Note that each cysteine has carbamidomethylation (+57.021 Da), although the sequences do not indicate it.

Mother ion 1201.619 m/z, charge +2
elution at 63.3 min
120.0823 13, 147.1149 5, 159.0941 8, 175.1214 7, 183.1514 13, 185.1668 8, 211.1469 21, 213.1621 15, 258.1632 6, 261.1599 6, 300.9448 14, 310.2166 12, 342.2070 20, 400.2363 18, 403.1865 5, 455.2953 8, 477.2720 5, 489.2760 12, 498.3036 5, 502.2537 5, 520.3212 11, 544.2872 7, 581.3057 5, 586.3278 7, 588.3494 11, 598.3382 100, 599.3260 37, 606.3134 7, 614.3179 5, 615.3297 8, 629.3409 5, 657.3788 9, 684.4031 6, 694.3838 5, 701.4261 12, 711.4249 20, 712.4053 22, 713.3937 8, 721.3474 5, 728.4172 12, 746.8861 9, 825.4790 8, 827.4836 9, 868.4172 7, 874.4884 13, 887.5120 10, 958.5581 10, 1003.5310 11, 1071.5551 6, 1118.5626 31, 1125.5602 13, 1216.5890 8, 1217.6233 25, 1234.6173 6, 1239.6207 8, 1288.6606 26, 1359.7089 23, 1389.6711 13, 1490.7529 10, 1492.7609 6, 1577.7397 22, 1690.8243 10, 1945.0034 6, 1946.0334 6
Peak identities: y1 at 147.1149, y4 at 477.2720, y5 at 606.3134, y6 at 721.3474, y7 at 868.4172, y10 at 1125.5602, y12 at 1389.6711, y14 at 1577.7397, y15 at 1690.8243, b2 at 211.1469, b3 at 310.2166, b8 at 825.4790, b6-H2O at 581.3057, b7-H2O at 694.3838, a2 at 183.1514, F immonium at 120.0823
First choice: PIVSSDIIGMTYGSLFDETQTK [very likely, 90%]
PTMs: none
Formula: C106H168N24O37S
Monoisotopic mass: 2401.1723 Da
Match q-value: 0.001
Source protein: Glyceraldehyde-3-phosphate dehydrogenase (gap, A0AAW9JVP1)
Location: 276-297
Organism: Carnobacterium maltaromaticum
Precursor neutral mass: 2401.223 Da
Residues the ladder does not order: P1-I2, S4-I7, G9-M10, T11-Y12, G13-L15, T19-T21

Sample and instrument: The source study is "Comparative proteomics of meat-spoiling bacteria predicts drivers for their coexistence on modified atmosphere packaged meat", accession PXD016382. Sample details: material: bacterial cells; medium: meat simulation medium; time: exponential growth phase. Proteins were cut into peptides with trypsin. Spectra from Q Exactive HF-X, fragmentation method HCD.